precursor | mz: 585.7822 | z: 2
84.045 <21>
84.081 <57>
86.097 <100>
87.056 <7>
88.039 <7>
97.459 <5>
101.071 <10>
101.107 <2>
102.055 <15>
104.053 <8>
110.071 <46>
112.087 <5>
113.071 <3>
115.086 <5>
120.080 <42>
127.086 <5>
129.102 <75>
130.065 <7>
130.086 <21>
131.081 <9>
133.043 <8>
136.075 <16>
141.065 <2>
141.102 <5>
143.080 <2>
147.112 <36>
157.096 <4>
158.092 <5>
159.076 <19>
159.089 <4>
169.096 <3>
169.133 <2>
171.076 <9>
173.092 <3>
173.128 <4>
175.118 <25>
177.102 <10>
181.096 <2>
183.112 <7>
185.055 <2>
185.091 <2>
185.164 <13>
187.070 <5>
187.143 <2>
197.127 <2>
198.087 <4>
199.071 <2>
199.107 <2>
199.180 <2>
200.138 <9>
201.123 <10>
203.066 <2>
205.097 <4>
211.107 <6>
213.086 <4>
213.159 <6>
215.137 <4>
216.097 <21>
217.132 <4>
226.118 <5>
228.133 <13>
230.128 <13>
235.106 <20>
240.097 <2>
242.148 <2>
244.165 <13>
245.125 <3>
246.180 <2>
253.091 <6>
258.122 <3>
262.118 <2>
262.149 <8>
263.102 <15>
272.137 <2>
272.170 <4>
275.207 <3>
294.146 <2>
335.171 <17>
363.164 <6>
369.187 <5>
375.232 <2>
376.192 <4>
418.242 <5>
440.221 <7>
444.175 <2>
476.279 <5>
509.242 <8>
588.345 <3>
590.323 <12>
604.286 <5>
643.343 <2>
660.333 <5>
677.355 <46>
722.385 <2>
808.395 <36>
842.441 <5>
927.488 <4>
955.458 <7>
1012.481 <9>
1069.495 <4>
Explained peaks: 175.118 y1 +R | 262.149 y2 +S | 375.232 y3 +I | 476.279 y4 +T | 590.323 y5 +N | 677.355 y6 +S | 808.395 y7 +M | 955.458 y8 +F | 1012.481 y9 +G | 1069.495 y10 +G | 159.076 b2 +TG | 216.097 b3 +G | 363.164 b4 +F | 158.092 y1-NH3 | 245.125 y2-NH3 | 660.333 y6-NH3 | 141.065 b2-H2O | 198.087 b3-H2O | 131.081 a2 | 335.171 a4 | 262.118 int GGF | 86.097 Imm-L/I | 87.056 Imm-N | 104.053 Imm-M | 112.087 Imm-R-NH3 | 120.080 Imm-F
Possible sequences:
#1 TGGFMSNTISR 99%
Chemical formula: C48H79N15O17S
Intensity explained: 39%
Bond coverage: 10 of 10
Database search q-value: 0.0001
From protein: BET1 homolog (5568951, A0A8W7HNN6)
Species: Aedes aegypti
Stretches of unproven order: none

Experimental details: The study's record names Aedes aegypti and Dengue virus. Proteins were digested with trypsin.